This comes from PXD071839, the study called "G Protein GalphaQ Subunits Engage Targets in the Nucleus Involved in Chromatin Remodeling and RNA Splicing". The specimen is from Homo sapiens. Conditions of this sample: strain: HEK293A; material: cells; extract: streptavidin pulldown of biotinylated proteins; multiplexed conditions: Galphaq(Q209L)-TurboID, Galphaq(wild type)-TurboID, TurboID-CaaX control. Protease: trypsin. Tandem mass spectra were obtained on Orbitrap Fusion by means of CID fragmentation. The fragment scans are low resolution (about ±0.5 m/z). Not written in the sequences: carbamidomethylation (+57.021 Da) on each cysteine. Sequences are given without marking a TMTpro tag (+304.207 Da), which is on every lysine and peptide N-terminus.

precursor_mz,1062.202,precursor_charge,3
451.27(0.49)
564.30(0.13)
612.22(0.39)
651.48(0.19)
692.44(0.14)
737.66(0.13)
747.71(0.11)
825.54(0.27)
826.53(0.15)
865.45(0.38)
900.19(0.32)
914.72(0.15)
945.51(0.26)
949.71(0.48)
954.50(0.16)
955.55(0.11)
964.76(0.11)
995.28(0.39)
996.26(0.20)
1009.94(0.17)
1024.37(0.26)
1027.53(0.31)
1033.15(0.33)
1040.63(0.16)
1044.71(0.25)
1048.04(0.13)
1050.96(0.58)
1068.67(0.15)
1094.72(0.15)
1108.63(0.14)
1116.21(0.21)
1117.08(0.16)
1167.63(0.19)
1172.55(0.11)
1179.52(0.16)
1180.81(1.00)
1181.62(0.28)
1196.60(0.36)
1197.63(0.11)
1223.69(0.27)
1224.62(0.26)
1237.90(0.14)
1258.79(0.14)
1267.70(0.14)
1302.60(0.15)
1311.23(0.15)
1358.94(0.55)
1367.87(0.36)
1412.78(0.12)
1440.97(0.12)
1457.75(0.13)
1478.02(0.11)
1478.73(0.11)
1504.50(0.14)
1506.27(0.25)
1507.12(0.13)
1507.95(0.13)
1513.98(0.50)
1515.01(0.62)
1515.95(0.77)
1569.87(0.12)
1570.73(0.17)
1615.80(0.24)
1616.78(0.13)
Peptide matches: {"KGQWDCSVCCVQNESSSLK": 0.99}
Modifications: only the fixed ones; Elemental formula: C115[13C]21H221N31[15N]6O43S3; Monoisotopic mass: 3183.5933 Da; Bond coverage: 13 of 18; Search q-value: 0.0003; Species: Homo sapiens; Measured neutral mass: 3183.584 Da; Order not shown by the fragments: K1-W4, S7-V8
Ion assignments:
mz,ion
451.27,y1+
564.30,y2+
612.22,b5++
651.48,y3+
692.44,b6++
825.54,y5+
826.53,y5+ M+1
865.45,b9++
945.51,b10++
954.50,y6+
955.55,y6+ M+1
995.28,b11++
1068.67,y7+
1108.63,b4+
1116.21,b13++
1180.81,b14++
1196.60,y8+
1197.63,y8+ M+1
1223.69,b5+
1258.79,b16-H2O++
1267.70,b16++
1302.60,b17-NH3++ or b17-H2O++
1311.23,b17++
1367.87,b18++
1569.87,b8+
1615.80,y11+
1616.78,y11+ M+1